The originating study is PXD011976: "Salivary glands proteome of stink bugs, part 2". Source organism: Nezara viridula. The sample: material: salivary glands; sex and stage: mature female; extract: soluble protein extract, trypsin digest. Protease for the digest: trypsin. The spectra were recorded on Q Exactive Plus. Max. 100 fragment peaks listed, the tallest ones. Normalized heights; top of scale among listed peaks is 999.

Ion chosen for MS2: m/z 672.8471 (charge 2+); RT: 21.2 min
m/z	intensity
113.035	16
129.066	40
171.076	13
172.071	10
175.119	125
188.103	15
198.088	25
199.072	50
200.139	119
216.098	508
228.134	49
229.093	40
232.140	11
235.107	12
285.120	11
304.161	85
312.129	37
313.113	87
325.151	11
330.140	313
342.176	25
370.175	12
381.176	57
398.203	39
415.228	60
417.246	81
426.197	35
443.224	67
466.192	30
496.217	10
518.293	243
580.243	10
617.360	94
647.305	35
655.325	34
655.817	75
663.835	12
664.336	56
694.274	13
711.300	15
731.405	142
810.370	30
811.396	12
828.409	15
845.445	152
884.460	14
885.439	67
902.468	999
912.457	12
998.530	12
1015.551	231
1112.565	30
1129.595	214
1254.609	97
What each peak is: 175.12 y1 +R, 304.16 y2 +E, 417.25 y3 +L, 518.29 y4 +T, 617.36 y5 +V, 731.41 y6 +N, 845.45 y7 +N, 902.47 y8 +G, 1015.55 y9 +L, 1129.60 y10 +N, 216.10 b2 +TN, 330.14 b3 +N, 443.22 b4 +L, 884.46 y8-H2O, 885.44 y8-NH3, 998.53 y9-NH3, 1112.57 y10-NH3, 198.09 b2-H2O, 199.07 b2-NH3, 312.13 b3-H2O, 313.11 b3-NH3, 426.20 b4-NH3, 711.30 b7-NH3, 810.37 b8-NH3, 188.10 a2, 415.23 a4, 663.84 p-H2O²⁺, 664.34 p-NH3²⁺, 172.07 internal GN, 200.14 internal NL-CO, 228.13 internal NL, 229.09 internal NN, 342.18 internal NNL
Leading candidate: TNNLGNNVTLER (confidence 99%)
Elemental formula: C54H93N19O21
Calculated mass: 1343.6793 Da
Mass error: +0.2 ppm
Cleavages seen: 10 of 11
Protein's organism: Nezara viridula
Precursor neutral mass: 1343.680 Da